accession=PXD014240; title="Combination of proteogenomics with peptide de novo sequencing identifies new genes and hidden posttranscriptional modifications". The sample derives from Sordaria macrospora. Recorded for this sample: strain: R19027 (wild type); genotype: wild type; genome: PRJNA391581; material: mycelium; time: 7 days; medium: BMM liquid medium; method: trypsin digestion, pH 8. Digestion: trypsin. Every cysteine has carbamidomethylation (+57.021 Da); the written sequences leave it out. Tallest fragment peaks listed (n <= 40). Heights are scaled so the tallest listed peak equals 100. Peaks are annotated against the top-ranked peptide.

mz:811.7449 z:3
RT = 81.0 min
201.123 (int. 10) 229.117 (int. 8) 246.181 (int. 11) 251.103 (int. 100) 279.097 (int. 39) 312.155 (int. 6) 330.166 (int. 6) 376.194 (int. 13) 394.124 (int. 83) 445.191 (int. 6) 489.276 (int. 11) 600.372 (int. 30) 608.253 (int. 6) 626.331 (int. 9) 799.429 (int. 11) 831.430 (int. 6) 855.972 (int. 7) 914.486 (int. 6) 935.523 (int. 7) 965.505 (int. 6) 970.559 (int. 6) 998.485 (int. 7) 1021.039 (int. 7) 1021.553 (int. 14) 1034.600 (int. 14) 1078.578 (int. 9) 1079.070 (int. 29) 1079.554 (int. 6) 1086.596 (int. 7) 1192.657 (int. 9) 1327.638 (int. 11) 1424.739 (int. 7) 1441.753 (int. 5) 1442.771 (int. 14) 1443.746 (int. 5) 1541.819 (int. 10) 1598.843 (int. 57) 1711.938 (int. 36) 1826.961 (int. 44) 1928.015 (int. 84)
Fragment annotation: 246.181 -> y_2 +VK | 600.372 -> y_6 | 970.559 -> y_9 +RVD | 1441.753 -> y_13 | 799.429 -> y_15++ +GV | 855.972 -> y_16++ +L | 279.097 -> b_2 +DY | 394.124 -> b_3 +D | 608.253 -> b_5 +LT | 1424.739 -> y_13-NH3 | 251.103 -> a_2 | 201.123 -> int(SL) | 229.117 -> int(DL) | 312.155 -> int(DLT-H2O) | 330.166 -> int(DLT) | 445.191 -> int(DLTD)
Likeliest peptide: DYDLTDLGVQLDDRVDGPSLVK - high
Molecular formula: C105H169N27O39
Theoretical neutral mass: 2432.2071 Da
Cleavages seen: 9 of 21
From protein: cysteine--tRNA ligase (SMACR_03362, A0A8S8ZV43)
Protein positions: 730-751
Protein's organism: Sordaria macrospora
Residues whose order the peaks leave open: D1-Y2, L4-T5, G8-V9, Q10-D13, R14-D16, G17-L20, V21-K22
Probably mixed in: LLDHFPLVVWQTGSGTQSNM[Oxidation]NANEVISNR/4 at m/z 811.65, with 376.194 -> y_3 | 489.276 -> y_4 | 626.331 -> b_5 | 831.430 -> y_7 | 1034.600 -> b_9